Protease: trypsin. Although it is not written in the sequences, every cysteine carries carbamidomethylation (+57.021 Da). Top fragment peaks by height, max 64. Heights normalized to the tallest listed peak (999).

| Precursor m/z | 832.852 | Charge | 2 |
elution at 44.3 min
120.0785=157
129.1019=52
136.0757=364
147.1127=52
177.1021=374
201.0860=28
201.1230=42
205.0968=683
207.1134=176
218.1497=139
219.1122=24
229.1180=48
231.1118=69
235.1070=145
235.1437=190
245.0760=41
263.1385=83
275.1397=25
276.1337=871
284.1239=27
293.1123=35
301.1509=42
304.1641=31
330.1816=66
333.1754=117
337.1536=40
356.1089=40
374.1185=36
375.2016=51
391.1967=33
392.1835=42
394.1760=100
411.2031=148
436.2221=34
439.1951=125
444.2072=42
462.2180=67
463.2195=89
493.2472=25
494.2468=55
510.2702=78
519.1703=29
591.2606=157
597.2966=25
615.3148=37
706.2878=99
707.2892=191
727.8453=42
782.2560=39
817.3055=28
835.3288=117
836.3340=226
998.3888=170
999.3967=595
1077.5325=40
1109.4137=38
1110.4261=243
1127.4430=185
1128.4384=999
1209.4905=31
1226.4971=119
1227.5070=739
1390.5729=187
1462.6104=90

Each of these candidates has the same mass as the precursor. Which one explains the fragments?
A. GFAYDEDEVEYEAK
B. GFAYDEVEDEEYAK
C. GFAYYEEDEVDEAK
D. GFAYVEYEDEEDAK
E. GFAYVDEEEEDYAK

D, peptide GFAYVEYEDEEDAK. Matched b and y fragment ions: 6 for A, 6 for B, 7 for C, 13 for D and 7 for E.

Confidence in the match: high
Labelled peaks:
imm. F 120.0785
y1-18 129.1019
imm. Y 136.0757
y1 147.1127
a2 177.1021
y2-17 201.1230
b2 205.0968
int(AY-28) 207.1134
y2 218.1497
int(FA) 219.1122
int(VE) 229.1180
int(AY) 235.1070
int(YV-28) 235.1437
int(ED) 245.0760
int(YV) 263.1385
b3 276.1337
int(EY) 293.1123
y3 333.1754
int(EDE-18) 356.1089
int(EDE) 374.1185
int(YVE) 392.1835
a4 411.2031
b4 439.1951
y4-18 444.2072
y4 462.2180
int(AYVE) 463.2195
y5 591.2606
y6 706.2878
y7 835.3288
y8 998.3888
y9 1127.4430
y10 1226.4971